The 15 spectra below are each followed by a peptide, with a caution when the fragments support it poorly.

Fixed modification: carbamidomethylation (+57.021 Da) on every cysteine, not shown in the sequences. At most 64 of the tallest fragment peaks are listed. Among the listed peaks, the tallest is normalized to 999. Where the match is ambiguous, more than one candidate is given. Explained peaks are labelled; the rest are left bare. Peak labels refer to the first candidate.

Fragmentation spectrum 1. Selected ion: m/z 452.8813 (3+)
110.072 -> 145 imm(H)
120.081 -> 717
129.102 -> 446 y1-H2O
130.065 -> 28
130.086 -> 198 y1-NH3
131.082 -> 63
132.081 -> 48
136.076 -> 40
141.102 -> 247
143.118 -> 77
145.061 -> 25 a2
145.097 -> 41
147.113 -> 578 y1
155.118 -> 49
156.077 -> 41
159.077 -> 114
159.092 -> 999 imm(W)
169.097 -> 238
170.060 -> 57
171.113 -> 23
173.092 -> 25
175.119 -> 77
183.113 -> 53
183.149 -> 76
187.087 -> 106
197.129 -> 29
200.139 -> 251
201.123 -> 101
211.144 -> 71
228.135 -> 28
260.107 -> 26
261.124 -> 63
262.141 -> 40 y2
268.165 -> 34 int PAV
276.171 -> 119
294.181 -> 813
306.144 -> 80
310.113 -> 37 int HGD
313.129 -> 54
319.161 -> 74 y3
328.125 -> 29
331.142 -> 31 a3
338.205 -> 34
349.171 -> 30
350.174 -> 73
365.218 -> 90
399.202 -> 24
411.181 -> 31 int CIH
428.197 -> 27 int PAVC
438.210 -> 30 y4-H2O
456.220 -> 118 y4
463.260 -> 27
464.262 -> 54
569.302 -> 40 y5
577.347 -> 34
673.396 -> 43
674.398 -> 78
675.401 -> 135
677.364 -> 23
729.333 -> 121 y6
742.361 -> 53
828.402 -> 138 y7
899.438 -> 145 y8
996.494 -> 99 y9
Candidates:
  DGWPAVCIHGDK as its M+2 isotope [confident]

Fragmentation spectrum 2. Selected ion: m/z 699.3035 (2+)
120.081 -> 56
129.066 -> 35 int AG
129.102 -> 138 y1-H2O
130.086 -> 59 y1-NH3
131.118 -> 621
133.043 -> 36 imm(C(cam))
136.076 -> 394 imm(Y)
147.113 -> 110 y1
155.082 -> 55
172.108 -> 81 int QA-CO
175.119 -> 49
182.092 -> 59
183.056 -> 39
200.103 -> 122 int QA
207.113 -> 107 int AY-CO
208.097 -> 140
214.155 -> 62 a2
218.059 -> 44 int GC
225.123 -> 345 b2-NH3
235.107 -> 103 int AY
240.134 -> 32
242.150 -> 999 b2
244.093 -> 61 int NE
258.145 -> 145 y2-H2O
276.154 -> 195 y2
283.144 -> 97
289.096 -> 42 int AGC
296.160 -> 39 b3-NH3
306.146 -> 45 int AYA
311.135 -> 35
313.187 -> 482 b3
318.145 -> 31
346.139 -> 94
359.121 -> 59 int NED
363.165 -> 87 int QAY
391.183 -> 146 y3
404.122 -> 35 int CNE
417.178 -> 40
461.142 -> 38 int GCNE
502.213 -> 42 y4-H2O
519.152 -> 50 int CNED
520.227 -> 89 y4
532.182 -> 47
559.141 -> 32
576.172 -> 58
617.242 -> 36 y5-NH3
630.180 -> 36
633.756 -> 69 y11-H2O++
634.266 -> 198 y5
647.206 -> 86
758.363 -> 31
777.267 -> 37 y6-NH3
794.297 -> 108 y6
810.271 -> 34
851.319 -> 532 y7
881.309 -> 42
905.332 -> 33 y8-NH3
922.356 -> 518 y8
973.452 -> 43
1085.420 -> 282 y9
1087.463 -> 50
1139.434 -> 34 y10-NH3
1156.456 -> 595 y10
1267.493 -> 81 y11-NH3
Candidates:
  IQAYAGCNEDEK [confident]

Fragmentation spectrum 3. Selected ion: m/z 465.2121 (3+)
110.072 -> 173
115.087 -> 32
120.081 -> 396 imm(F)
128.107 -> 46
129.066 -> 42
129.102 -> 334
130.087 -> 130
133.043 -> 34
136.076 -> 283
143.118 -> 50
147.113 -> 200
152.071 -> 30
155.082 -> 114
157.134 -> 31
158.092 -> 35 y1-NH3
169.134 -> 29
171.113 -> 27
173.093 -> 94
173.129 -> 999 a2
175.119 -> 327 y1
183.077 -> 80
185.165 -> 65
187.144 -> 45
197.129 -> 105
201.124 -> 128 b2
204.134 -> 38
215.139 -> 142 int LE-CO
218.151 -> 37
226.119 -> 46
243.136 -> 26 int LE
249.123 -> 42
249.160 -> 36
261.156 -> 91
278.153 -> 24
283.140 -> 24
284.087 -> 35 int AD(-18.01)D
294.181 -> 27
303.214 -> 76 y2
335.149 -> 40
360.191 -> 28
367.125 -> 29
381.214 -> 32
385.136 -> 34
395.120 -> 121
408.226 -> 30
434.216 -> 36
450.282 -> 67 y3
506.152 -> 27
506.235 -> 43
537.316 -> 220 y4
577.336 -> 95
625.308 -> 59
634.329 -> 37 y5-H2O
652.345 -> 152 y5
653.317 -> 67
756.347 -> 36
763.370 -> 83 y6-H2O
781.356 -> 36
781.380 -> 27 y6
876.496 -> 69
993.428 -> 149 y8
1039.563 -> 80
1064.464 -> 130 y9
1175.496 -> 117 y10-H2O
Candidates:
  SLEAD(-18.01)DEDSFKR [possible]
  SLEADD(-18.01)EDSFKR [possible]
  SLEADDE(-18.01)DSFKR [unlikely]

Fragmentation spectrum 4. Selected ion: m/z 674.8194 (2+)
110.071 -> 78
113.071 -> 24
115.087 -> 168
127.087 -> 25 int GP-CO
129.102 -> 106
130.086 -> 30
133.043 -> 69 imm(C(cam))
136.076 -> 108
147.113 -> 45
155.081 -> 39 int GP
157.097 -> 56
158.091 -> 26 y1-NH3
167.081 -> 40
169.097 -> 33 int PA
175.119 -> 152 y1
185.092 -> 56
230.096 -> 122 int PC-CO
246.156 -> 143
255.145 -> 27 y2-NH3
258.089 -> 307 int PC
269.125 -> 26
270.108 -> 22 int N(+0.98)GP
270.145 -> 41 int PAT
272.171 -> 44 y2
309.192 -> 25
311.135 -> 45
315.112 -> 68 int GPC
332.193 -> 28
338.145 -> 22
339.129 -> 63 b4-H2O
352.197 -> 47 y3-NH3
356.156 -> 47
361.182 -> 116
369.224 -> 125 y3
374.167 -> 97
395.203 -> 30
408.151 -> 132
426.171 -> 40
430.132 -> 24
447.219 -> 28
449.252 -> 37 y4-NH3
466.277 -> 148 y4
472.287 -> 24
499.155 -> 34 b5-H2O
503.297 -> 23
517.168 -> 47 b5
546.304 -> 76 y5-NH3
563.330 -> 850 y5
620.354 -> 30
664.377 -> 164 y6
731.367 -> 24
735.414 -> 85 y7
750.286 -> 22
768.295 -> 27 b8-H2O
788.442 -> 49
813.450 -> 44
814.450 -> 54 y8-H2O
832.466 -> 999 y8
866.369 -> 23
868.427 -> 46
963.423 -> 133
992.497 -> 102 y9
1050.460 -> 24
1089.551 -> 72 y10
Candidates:
  SN(+0.98)GPCPATPPPPR [confident]

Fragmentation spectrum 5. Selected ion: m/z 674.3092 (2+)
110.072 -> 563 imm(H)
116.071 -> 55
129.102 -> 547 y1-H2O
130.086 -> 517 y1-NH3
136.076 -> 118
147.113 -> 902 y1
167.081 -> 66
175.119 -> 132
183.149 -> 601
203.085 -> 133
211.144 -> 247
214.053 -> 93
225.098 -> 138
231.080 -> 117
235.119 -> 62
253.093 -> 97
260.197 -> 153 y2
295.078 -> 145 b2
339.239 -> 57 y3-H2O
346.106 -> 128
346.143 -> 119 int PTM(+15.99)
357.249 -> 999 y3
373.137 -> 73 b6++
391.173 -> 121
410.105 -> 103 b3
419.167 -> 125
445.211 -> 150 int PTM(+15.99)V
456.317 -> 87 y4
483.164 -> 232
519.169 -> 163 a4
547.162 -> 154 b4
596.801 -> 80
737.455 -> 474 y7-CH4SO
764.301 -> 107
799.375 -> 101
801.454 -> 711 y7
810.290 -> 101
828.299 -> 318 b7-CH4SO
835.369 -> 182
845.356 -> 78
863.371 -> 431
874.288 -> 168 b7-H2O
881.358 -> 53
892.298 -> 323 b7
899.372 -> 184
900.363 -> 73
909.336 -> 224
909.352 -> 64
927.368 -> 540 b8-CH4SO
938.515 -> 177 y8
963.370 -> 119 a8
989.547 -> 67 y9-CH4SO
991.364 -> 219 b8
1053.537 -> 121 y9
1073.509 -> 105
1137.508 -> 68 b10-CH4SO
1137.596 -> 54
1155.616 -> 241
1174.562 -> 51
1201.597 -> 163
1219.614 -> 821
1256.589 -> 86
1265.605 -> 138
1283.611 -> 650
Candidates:
  MM(+31.99)DHPTM(+15.99)VPIK [possible]
  M(+31.99)MDHPTM(+15.99)VPIK [possible]

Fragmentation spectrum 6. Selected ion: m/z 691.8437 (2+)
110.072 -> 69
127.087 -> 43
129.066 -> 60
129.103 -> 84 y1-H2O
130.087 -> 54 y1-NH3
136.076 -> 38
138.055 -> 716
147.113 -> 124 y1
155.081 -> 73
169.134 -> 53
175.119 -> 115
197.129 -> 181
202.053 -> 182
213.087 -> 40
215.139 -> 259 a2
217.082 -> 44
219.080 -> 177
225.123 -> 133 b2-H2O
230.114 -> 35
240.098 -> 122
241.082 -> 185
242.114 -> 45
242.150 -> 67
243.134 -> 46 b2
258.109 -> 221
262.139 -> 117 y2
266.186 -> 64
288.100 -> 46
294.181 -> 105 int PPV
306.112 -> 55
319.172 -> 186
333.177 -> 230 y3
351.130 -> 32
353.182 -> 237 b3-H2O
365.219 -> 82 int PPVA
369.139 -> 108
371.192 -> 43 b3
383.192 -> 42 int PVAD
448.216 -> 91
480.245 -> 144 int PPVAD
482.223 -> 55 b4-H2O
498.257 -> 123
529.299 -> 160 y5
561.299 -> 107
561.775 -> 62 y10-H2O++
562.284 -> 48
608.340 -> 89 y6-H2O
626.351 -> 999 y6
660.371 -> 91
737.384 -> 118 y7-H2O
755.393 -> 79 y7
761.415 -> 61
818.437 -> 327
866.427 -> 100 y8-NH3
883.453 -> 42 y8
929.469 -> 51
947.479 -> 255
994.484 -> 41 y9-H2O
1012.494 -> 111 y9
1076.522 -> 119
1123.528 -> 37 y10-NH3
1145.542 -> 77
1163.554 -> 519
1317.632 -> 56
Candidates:
  ELQEQEPPVADK [confident]

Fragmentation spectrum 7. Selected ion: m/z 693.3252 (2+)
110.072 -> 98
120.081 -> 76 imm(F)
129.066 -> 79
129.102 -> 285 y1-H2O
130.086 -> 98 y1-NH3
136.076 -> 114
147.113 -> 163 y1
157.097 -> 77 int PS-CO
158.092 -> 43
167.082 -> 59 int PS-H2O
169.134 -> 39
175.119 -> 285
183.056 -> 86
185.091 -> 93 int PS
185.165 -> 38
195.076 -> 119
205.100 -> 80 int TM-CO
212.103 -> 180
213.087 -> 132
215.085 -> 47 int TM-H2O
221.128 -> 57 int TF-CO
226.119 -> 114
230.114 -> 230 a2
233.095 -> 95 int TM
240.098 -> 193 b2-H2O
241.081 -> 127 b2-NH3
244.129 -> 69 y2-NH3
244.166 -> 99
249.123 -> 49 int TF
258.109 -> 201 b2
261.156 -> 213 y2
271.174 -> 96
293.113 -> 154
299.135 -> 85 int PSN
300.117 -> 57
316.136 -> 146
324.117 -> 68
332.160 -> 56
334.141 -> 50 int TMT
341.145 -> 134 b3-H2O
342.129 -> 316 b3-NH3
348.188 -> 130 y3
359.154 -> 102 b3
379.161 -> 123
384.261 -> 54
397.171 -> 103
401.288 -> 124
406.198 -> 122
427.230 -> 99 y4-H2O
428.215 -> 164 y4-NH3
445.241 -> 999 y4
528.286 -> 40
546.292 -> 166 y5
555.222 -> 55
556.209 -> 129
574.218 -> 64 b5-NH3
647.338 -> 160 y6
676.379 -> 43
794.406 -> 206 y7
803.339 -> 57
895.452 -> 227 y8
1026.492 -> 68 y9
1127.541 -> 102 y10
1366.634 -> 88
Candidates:
  QETMTFTTPSNK as its M+1 isotope [confident]

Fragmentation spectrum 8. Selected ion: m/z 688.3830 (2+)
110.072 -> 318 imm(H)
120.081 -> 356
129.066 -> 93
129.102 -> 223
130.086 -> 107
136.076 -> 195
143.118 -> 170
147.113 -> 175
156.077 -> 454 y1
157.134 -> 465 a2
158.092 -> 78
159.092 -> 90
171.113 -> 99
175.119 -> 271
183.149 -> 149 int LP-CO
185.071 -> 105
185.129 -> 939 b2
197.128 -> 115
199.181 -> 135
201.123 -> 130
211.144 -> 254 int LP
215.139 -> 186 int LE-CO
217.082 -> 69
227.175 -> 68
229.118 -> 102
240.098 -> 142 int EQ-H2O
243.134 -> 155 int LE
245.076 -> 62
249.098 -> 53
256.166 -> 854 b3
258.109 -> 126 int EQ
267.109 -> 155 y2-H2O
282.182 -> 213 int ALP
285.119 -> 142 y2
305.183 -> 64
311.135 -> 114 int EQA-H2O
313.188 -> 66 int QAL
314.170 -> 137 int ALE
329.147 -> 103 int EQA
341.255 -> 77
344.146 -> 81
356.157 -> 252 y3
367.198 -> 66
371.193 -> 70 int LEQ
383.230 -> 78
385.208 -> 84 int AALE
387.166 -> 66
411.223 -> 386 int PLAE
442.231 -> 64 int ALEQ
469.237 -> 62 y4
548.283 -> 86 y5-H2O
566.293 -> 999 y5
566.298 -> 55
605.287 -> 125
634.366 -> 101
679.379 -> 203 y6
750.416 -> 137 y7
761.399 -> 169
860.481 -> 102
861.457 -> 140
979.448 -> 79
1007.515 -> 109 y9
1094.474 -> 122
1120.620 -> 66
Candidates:
  LAALEQALPLAEH [confident]

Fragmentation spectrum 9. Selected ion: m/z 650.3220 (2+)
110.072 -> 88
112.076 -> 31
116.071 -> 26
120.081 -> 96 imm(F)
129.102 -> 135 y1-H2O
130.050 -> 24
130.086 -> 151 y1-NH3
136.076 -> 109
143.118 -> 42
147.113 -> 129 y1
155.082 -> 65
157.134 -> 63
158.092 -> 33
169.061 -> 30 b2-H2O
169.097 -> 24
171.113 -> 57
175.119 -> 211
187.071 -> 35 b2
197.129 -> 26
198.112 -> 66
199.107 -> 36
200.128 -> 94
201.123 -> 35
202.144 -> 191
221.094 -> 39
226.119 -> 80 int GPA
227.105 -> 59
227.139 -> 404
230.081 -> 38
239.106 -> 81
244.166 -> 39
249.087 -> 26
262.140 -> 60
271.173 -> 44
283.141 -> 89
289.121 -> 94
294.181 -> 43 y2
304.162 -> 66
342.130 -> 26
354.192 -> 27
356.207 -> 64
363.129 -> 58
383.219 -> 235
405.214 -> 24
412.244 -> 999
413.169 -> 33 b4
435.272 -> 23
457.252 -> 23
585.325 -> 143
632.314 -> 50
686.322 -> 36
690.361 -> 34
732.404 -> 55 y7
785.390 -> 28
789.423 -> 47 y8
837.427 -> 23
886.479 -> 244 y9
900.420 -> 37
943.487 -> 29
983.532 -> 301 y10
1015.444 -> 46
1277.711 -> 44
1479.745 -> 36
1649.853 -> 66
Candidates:
  EGEPPGPAQAAFK as its M+1 isotope [confident]

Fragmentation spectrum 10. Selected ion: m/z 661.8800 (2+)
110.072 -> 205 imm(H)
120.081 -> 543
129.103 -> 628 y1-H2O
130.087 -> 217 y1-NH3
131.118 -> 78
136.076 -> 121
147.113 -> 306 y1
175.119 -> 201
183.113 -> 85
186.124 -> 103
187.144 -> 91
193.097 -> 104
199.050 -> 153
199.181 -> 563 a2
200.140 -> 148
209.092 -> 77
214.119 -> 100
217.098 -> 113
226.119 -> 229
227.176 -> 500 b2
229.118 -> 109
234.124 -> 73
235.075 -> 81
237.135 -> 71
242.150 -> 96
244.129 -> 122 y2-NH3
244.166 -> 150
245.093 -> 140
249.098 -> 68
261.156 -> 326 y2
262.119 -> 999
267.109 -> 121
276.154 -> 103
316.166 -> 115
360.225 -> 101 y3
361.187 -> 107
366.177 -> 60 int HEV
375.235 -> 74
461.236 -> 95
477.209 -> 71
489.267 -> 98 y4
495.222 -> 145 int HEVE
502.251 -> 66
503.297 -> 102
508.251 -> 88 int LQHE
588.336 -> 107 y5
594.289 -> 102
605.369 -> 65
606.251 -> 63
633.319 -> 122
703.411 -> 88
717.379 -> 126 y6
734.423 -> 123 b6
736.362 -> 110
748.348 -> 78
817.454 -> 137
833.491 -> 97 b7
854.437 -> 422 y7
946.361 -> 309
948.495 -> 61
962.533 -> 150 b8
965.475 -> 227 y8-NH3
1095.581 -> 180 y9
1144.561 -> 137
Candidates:
  LLLQHEVEVNK as its M+1 isotope [confident]

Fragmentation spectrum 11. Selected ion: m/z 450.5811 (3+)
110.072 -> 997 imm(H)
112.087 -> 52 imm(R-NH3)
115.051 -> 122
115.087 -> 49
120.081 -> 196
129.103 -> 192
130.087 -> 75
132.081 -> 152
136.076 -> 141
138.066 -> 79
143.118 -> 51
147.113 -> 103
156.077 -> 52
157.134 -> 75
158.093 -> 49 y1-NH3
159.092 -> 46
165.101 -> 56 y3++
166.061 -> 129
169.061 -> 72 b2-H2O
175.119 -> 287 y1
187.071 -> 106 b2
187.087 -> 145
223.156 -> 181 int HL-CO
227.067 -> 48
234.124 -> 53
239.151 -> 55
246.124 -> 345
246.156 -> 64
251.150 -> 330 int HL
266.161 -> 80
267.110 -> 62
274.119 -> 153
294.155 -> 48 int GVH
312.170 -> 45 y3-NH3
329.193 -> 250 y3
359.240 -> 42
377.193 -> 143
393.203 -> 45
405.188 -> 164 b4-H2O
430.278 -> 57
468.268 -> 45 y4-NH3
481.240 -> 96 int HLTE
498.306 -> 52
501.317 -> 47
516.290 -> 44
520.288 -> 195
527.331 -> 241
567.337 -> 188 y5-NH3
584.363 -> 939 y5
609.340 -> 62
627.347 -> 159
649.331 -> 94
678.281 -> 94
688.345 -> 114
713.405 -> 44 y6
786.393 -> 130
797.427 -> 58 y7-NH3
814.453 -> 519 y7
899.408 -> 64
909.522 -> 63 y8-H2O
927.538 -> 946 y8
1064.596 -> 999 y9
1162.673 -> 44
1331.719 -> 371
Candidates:
  EGVHLTEVRPGR [confident]

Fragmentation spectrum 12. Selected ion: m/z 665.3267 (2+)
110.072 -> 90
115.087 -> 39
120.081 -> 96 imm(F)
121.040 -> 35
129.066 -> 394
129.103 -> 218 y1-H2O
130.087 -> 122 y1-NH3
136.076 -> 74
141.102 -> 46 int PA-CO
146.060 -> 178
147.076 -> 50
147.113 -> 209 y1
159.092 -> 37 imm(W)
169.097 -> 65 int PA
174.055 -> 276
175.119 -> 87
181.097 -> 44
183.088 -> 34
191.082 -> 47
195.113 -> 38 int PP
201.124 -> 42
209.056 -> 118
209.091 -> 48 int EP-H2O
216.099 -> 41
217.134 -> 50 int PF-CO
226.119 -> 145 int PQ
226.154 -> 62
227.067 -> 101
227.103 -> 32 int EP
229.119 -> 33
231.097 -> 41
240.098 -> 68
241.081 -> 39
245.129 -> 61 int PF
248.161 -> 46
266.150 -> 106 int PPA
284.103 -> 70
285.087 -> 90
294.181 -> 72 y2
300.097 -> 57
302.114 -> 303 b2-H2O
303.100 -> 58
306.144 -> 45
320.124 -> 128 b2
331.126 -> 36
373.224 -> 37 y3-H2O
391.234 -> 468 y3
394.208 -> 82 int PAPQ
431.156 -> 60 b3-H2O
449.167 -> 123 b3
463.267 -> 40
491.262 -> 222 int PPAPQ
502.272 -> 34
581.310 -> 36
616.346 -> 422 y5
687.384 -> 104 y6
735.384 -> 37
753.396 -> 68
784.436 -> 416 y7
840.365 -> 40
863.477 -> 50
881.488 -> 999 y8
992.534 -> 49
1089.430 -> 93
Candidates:
  EW(+3.99)EPPAPQPFK [probable]

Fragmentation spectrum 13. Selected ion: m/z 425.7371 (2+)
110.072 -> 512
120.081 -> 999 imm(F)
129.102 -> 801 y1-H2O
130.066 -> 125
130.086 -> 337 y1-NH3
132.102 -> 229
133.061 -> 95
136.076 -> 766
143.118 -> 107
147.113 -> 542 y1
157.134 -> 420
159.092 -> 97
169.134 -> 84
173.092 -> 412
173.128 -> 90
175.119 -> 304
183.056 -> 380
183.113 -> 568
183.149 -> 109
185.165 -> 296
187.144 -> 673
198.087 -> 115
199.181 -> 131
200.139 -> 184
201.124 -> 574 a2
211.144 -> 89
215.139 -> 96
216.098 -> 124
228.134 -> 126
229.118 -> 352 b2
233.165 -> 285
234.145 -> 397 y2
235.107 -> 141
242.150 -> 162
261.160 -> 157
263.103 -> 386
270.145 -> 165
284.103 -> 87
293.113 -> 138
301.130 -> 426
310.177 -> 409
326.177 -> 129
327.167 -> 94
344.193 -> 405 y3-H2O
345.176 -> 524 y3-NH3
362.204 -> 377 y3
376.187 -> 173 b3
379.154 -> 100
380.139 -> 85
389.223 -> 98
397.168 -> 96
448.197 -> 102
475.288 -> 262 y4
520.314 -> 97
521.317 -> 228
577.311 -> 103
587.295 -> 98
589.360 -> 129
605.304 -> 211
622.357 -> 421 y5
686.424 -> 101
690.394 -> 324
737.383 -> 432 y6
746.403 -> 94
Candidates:
  LDFIQSK [confident]

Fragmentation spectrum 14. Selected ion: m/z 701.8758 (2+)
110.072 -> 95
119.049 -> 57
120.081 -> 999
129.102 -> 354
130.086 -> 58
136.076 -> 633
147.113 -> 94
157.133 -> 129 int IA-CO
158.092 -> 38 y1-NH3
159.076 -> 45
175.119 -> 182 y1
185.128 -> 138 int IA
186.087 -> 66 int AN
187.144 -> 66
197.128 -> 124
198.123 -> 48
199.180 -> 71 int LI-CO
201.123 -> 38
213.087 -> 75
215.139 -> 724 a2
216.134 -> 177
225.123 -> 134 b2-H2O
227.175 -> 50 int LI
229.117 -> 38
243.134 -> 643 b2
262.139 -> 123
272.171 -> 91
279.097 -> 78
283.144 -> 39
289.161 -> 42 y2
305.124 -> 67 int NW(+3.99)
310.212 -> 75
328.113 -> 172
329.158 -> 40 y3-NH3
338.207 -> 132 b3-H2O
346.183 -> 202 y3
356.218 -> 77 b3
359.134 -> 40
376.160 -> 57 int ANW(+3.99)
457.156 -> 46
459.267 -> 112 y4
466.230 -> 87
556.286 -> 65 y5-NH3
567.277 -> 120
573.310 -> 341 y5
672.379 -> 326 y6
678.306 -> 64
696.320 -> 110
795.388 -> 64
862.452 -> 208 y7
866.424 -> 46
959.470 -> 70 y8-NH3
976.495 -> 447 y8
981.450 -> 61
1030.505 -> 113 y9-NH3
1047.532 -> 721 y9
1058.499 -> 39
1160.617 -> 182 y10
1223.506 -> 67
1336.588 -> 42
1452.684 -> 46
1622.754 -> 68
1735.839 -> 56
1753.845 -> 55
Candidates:
  ELIANW(+3.99)VNLGNR [probable]

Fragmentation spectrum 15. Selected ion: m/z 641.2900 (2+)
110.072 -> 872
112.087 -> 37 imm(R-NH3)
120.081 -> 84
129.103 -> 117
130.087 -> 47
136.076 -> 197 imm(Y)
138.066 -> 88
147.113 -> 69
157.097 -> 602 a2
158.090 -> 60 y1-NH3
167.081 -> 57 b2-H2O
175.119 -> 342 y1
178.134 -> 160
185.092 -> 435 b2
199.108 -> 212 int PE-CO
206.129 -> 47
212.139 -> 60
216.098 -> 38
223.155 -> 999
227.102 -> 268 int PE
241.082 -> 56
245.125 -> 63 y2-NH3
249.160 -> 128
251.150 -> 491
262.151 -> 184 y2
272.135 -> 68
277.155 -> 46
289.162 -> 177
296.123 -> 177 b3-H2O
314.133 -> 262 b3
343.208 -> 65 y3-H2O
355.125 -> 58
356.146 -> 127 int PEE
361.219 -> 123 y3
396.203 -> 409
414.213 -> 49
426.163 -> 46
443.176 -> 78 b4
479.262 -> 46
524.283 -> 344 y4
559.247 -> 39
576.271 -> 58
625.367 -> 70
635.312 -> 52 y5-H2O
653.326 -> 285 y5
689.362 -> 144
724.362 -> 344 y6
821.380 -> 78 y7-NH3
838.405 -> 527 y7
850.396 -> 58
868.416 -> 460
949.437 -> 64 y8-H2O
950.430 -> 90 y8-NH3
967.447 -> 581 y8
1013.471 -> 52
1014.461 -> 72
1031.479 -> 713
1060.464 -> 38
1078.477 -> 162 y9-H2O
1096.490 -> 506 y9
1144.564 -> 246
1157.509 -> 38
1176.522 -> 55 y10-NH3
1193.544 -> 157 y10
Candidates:
  SPEENAEYVSR as its M+1 isotope [confident]

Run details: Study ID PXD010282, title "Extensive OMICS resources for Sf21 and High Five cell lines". Organisms in this study: Spodoptera frugiperda and Trichoplusia ni. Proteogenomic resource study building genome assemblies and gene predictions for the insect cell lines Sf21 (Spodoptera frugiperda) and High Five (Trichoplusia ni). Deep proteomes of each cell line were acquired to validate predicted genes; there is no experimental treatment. Proteins were cut into peptides with trypsin. The peak lists were processed by MaxQuant, which moves fragments of known charge to their 1+ m/z.